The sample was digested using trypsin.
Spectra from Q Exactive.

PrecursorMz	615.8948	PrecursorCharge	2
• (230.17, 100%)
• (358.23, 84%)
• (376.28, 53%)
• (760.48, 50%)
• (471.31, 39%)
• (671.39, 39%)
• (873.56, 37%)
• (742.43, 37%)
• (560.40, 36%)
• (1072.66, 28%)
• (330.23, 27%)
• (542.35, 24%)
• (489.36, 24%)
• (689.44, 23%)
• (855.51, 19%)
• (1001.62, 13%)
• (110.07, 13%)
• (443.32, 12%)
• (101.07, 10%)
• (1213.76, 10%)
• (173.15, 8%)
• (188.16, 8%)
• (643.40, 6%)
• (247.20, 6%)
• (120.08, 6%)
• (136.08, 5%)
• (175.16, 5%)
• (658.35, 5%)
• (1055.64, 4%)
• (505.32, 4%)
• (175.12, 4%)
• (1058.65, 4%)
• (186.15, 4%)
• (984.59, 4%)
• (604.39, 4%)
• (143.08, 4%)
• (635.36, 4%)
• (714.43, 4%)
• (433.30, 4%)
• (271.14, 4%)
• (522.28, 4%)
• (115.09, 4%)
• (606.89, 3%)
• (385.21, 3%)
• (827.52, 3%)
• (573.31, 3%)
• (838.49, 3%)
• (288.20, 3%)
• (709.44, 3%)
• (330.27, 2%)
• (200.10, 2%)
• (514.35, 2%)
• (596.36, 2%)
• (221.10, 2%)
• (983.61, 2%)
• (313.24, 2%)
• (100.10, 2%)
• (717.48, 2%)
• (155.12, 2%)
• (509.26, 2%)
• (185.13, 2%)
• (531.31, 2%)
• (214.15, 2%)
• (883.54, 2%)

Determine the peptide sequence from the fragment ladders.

Neutral mass 1229.775 Da (precursor m/z 615.8948, 2+).

y ions read from the C-terminal end; the starting point is water plus a proton (19.018):
y1 376.28: +357.26 = K(+229.16)
y2 489.36: +113.08 = L/I
y3 560.40: +71.04 = A
y4 689.44: +129.04 = E
y5 760.48: +71.04 = A
y6 873.56: +113.08 = L/I
Final y -> MH+: 357.22 = Q with the terminal +229.16

Reading from the N-terminal end, the b series starts at a proton (1.007):
b1 358.23: +357.22 = Q with the terminal +229.16
b2 471.31: +113.08 = L/I
b3 542.35: +71.04 = A
b4 671.39: +129.04 = E
b5 742.43: +71.04 = A
b6 855.51: +113.08 = L/I
Final b -> MH+ less water: 357.26 = K(+229.16)

Answer: the peptide is [TMT6plex]-QIAEALK[TMT6plex], with calculated mass 1229.775 Da. Caveat: nothing in these steps tells L from I.

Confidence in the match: secure
Fragment matches: 376.28 (y1), 489.36 (y2), 560.40 (y3), 689.44 (y4), 760.48 (y5), 873.56 (y6), 358.23 (b1), 471.31 (b2), 542.35 (b3), 671.39 (b4), 742.43 (b5), 855.51 (b6), 838.49 (b6-NH3), 330.23 (a1), 443.32 (a2), 514.35 (a3), 643.40 (a4), 714.43 (a5), 827.52 (a6), 606.89 (p-H2O²⁺), 185.13 (internal IA), 385.21 (internal IAEA), 101.07 (Q immonium), 230.17 (cleaved tag)